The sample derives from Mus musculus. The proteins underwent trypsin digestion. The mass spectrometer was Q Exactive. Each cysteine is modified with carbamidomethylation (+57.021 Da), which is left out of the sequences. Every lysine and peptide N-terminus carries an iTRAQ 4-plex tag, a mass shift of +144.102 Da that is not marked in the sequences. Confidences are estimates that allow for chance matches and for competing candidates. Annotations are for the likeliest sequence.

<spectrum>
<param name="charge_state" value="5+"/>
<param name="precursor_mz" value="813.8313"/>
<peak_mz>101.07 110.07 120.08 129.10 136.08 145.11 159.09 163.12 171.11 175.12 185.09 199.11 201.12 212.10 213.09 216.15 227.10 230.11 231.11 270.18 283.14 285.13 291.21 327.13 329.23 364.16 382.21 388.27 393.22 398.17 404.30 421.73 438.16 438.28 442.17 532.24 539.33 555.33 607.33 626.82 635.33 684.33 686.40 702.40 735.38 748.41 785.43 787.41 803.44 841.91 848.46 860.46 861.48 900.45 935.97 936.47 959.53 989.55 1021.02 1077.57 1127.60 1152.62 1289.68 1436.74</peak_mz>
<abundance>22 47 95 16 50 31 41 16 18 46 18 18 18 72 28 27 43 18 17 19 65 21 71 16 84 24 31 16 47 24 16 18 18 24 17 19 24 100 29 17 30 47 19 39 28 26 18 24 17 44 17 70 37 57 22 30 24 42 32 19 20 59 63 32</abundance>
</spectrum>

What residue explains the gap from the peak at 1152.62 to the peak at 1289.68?
Taking the difference yields 137.06, in agreement with histidine (H), residue mass 137.06.

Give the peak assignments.
175.12: y1, 393.22: y3, 635.33: y5, 748.41: y6, 989.55: y8, 1152.62: y9, 1289.68: y10, 1436.74: y11, 787.41: y12^2+, 900.45: y14^2+, 935.97: y15^2+, 1021.02: y17^2+, 1077.57: y18^2+, 216.15: b1, 329.23: b2, 555.33: b4, 702.40: b5, 803.44: b6, 860.46: b7, 959.53: b8, 785.43: b6-H2O, 171.11: int(AV), 185.09: int(DP-CO), 199.11: int(PE-CO), 212.10: int(PN), 213.09: int(DP), 227.10: int(PE), 230.11: int(QT), 270.18: int(AVV), 283.14: int(PNA), 285.13: int(HF), 327.13: int(DPN), 364.16: int(PEH), 382.21: int(PNAV), 398.17: int(DPNA), 532.24: int(PEFTG), 101.07: imm Q, 110.07: imm H, 120.08: imm F, 136.08: imm Y, 145.11: tag ion, 936.47: y15^2+ isotope

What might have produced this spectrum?
ALPEFTGVQTQDPNAVVIGLAPEHFHYQLLNQAFR
Confidence: confident, 99%

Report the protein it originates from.
Haloacid dehalogenase-like hydrolase domain-containing protein 2 (Hdhd2, Q3UGR5), residues 98 to 132.

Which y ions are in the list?
y1, y3, y5, y6, y8, y9, y10, y11, y12, y14, y15, y17 and y18.